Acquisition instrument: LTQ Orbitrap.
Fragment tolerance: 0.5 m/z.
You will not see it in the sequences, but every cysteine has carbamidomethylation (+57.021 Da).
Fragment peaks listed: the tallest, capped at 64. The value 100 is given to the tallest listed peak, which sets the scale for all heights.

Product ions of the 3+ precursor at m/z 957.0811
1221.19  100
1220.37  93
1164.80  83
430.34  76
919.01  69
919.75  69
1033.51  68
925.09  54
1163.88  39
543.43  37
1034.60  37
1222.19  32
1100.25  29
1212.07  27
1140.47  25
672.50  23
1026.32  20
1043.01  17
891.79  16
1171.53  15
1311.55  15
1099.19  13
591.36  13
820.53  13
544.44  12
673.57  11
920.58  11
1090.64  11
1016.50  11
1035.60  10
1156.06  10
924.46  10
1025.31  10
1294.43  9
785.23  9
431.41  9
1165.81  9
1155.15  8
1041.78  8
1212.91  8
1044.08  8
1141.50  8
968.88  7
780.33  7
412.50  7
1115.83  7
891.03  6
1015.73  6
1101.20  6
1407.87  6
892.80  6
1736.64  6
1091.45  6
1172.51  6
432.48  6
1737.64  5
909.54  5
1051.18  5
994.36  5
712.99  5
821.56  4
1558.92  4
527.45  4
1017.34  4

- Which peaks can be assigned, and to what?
  y4 = 430.34, y5 = 543.43, y6 = 672.50, y11 = 1311.55, y12++ = 712.99, y16++ = 919.01, y18++ = 1025.31, y20++ = 1140.47, b6 = 591.36, b8 = 820.53, b10 = 1033.51, b15 = 1558.92, b19++ = 1043.01, b21++ = 1163.88, y17-H3PO4++ = 919.75, b21-H2O++ = 1155.15, b22-H3PO4++ = 1171.53, b10-NH3 or y18-H2O++ = 1016.50, b11 or b20-H2O++ = 1090.64, b23-H3PO4++ or b22++ = 1220.37, prec-H3PO4+++ = 924.46, y4 M+1 = 431.41, y5 M+1 = 544.44, y6 M+1 = 673.57, b8 M+1 = 821.56, b10 M+1 = 1034.60

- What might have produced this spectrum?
  - SGGM[+15.9949]LETQNVGPEEIS[+79.9663]DDEIELPEGK [0.99]